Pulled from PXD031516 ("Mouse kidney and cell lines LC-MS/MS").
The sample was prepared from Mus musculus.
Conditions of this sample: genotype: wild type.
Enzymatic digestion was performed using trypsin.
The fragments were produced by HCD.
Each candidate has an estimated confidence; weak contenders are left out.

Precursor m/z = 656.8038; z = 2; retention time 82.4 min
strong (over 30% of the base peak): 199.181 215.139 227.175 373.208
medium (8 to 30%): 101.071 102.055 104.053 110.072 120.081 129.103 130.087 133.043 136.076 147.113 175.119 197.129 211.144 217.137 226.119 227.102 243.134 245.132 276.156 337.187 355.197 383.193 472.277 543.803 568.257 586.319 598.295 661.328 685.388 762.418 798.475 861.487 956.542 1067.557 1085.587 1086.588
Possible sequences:
* ELMEELYEEK, high, 90%
PTMs: none; Molecular formula: C57H89N11O22S; Calculated monoisotopic mass: 1311.5904 Da; Error: +2.0 ppm; Intensity explained: 25%; Bonds covered: 4 of 9; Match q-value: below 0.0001; Precursor neutral mass: 1311.593 Da; Order not shown by the fragments: E1-L2, M3-L6, Y7-E8
Fragment annotation:
147.113 → y1
276.156 → y2
568.257 → y4
243.134 → b2
129.103 → y1-H2O
130.087 → y1-NH3
102.055 → a1
215.139 → a2
104.053 → imm. M
136.076 → imm. Y